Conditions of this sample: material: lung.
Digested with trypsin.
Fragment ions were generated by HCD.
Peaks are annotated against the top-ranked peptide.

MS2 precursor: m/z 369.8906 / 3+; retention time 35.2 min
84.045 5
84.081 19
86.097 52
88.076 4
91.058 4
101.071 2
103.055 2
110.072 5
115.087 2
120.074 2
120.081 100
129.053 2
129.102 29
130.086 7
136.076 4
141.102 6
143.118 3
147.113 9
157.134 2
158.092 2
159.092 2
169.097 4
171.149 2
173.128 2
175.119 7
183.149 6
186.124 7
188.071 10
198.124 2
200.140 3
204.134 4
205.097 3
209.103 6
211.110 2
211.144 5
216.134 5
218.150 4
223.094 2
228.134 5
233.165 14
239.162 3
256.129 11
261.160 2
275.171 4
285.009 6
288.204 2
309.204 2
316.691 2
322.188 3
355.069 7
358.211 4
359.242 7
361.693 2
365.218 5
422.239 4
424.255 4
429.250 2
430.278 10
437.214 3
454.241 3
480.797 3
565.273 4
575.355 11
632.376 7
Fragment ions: 84.081 -> Imm-K-NH3 | 86.097 -> Imm-L/I | 120.081 -> Imm-F | 129.102 -> y1-H2O | 130.086 -> y1-NH3 | 147.113 -> y1 | 183.149 -> internal PI-CO | 200.140 -> y2-H2O | 211.144 -> internal PI | 218.150 -> y2 | 233.165 -> a2 | 261.160 -> b2 | 358.211 -> internal PIF | 365.218 -> y3 | 424.255 -> y7++ | 429.250 -> internal PIFA | 480.797 -> y8++ | 575.355 -> y5
Plausible peptides:
1. FLSK(+57.02)PIFAK (0.45)
2. (+57.02)-FLSKPIFAK (0.05)